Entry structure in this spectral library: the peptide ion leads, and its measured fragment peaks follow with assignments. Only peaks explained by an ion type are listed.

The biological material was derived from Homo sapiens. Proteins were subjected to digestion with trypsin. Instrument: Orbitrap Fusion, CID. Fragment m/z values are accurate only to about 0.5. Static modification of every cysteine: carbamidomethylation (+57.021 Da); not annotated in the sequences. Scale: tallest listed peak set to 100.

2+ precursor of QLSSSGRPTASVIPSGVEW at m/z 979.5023
1284.78/100.0 <b13+>, 674.34/96.8 <y6+>
1285.79/45.4 <b13+ iso1>, 1267.78/25.5 <b13-NH3+>
675.33/21.6 <y6+ iso1>, 877.69/21.4 <b18++>
787.46/14.6 <y7+>, 1171.71/12.5 <b12+>
813.04/12.2 <b17++>, 1268.75/9.3 <b13-NH3+ iso1>
868.58/8.7 <y8-H2O+ or b18-H2O++>, 970.64/8.6 <precursor-H2O++>
788.36/6.5 <y7+ iso1>, 1242.78/5.8 <y12+>
716.43/5.6 <b7+>, 859.09/4.2 <y17++>
1172.70/4.1 <b12+ iso1>, 656.31/4.0 <y6-H2O+>
1624.98/3.8 <b17+>, 1625.95/2.7 <b17+ iso1>
771.92/2.6 <y15++>, 1243.67/2.4 <y12+ iso1>
Conf.: very high, 99%

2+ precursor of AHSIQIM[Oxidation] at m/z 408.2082
650.39/100.0 <b6+>, 279.17/59.6 <y2+>
537.27/55.7 <b5+>, 166.02/53.2 <y1+>
399.44/35.4 <precursor-H2O++>, 651.36/30.4 <b6+ iso1>
538.30/13.8 <b5+ iso1>, 390.33/13.6 <y3-NH3+>
633.37/5.5 <b6-NH3+>, 632.32/4.3 <b6-H2O+>
209.09/3.8 <b2+>, 607.31/3.5 <y5+>
519.30/3.1 <b5-H2O+>, 296.18/2.6 <b3+>
Conf.: high, 95%

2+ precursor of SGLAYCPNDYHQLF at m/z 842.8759
1033.56/100.0 <y8+>, 760.56/59.4 <b13++>
1193.61/57.7 <y9+>, 1034.51/54.9 <y8+ iso1>
1194.59/31.8 <y9+ iso1>, 652.40/24.7 <b6+>
1356.68/20.6 <y10+>, 492.32/17.7 <b5+>
707.48/17.1 <y5+>, 822.40/13.9 <y6+>
833.92/13.6 <precursor-H2O++>, 678.89/12.9 <y10++>
544.35/12.0 <y4+>, 634.39/11.8 <b6-H2O+>
1357.61/11.4 <y10+ iso1>, 1176.56/8.1 <y9-NH3+>
708.46/7.1 <y5+ iso1>, 1124.43/6.9 <b10-NH3+>
1015.62/6.8 <y8-H2O+>, 464.29/6.8 <a5+>
Conf.: very high, 99%

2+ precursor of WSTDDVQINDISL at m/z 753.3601
945.51/100.0 <b8+>, 802.49/90.1 <y7+>
704.39/78.9 <b6+>, 1287.69/72.2 <b11+>
674.39/65.3 <y6+>, 832.40/59.9 <b7+>
561.24/57.3 <y5+>, 1288.68/42.0 <b11+ iso1>
946.48/39.7 <b8+ iso1>, 803.47/39.2 <y7+ iso1>
705.34/28.9 <b6+ iso1>, 1059.51/20.4 <b9+>
686.30/20.3 <b6-H2O+>, 833.44/20.1 <b7+ iso1>
1174.58/17.9 <b10+>, 675.38/17.7 <y6+ iso1>
562.28/16.8 <y5+ iso1>, 927.47/16.3 <b8-H2O+>
901.54/13.0 <y8+>, 605.27/12.6 <b5+>
1060.54/10.2 <b9+ iso1>, 219.17/10.2 <y2+>
1175.55/9.9 <b10+ iso1>, 928.52/9.4 <b8-H2O+ iso1>
1270.55/9.3 <b11-NH3+>, 447.28/9.0 <y4+>
814.37/7.5 <b7-H2O+>, 902.45/7.5 <y8+ iso1>
1269.65/6.9 <b11-H2O+>, 785.45/6.4 <y7-NH3+>
544.39/6.2 <y5-NH3+>, 1357.65/4.5 <b12-NH3+>
657.35/4.5 <y6-NH3+>, 606.39/4.4 <b5+ iso1>
1016.63/4.0 <y9+>, 490.24/3.8 <b4+>
543.36/3.5 <y5-H2O+>, 1042.44/3.4 <b9-NH3+>
1356.61/3.4 <b12-H2O+>, 1374.69/2.5 <b12+>
332.21/2.5 <y3+>
Conf.: very high, 99%